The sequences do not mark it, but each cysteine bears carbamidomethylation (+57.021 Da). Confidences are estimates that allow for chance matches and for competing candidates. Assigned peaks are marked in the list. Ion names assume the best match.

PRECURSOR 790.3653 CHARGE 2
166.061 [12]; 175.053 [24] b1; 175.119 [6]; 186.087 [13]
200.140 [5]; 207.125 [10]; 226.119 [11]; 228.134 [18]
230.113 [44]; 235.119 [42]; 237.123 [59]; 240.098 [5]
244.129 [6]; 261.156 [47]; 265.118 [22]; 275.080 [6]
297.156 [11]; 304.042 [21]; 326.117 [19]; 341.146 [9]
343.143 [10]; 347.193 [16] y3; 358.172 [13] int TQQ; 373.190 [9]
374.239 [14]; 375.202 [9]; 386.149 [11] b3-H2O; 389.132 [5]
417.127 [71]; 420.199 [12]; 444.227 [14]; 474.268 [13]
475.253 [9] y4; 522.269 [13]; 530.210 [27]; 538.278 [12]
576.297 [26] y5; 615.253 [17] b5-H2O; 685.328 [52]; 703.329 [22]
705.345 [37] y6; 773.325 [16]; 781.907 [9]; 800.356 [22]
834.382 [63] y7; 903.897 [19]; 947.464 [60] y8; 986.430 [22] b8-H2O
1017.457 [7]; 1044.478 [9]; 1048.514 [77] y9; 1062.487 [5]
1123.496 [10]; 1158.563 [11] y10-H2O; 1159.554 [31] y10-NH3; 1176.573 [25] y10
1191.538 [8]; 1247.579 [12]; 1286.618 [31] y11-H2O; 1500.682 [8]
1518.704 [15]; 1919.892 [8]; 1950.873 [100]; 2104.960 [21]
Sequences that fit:
* [Carbamyl]-MTQQTLEETQAEK, 80%
Precursor neutral mass: 1578.716 Da

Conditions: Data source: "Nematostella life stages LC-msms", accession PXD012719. Species: Nematostella vectensis. The protease used was trypsin. Run on Q Exactive. Fragments with a clear isotope pattern were recalculated as singly charged ions.